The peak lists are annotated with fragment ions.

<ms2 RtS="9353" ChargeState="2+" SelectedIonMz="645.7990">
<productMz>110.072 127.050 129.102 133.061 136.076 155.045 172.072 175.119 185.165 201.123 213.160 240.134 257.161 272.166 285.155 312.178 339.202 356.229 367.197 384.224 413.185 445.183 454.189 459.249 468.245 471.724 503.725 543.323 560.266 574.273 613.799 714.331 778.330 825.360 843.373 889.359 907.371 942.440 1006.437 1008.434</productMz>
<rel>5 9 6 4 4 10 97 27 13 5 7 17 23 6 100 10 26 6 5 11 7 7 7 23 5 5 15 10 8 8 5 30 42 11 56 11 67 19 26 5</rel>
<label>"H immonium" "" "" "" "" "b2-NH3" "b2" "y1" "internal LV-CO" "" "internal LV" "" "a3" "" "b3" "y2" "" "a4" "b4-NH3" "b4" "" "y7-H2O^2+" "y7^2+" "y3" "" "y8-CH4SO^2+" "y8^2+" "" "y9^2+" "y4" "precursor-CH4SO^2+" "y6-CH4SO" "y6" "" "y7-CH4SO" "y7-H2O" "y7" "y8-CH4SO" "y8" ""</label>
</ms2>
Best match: GNLVEGM(ox)DFHR
Chance of being right: 99%
Mods: oxidation on M7 | Calculated monoisotopic mass: 1289.5823 Da | Error: +0.9 ppm | Precursor neutral mass: 1289.583 Da | Stretches of unproven order: G1-N2, G6-M7

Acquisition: Origin (species): Homo sapiens. The sample: extract: multidrug inhibitor bead kinase enrichment; method: 2 m monolithic silica-C18 column, Q Exactive. Ion dissociation was performed by HCD.